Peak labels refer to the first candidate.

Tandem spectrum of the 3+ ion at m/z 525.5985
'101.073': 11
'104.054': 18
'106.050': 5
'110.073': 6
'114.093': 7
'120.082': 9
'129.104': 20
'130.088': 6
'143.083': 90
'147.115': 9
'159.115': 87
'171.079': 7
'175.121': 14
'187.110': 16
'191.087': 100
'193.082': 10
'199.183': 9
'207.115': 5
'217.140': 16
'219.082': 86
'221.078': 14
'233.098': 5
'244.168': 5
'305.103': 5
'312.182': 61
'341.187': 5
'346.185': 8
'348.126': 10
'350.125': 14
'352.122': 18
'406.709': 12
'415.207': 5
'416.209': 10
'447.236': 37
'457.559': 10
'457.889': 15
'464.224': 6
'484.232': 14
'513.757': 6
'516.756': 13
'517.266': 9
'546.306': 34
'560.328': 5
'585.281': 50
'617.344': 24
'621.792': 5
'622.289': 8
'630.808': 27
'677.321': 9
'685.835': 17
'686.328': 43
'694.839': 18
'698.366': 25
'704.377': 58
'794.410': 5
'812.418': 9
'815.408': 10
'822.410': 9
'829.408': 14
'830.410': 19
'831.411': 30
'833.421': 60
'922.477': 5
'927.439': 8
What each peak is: y(1) +K = 147.12, y(7) = 812.42, y(7)++ = 406.71, y(8) +D = 927.44, y(8)++ = 464.22, y(9)++ +V = 513.76, y(11)++ +SF = 630.81, y(12)++ +Q = 694.84, b(2) +SV = 187.11, y(1)-H2O = 129.10, y(1)-NH3 = 130.09, y(12)-H2O++ = 685.84, y(12)-NH3++ = 686.33, a(2) = 159.12, Imm-Q = 101.07, Imm-H = 110.07, Imm-F = 120.08
Hits:
* SVQSFVDHDREGAK, probability 90%
Calculated monoisotopic mass: 1573.7485 Da | Precursor mass error: +16.0 ppm | Intensity explained: 24% | Backbone bonds with an ion: 6 of 13 | Precursor neutral mass: 1573.774 Da
Probable second peptide in the scan: SMESAVTNGR (2+), giving y(1) = 175.12, b(2) = 219.08, y(3) = 346.19, b(3) = 348.13, y(4) = 447.24, y(5) = 546.31, y(6) = 617.34, y(7) = 704.38, y(8) = 833.42

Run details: Proteins were digested with trypsin. Recorded with HCD fragmentation (instrument: Q Exactive HF-X).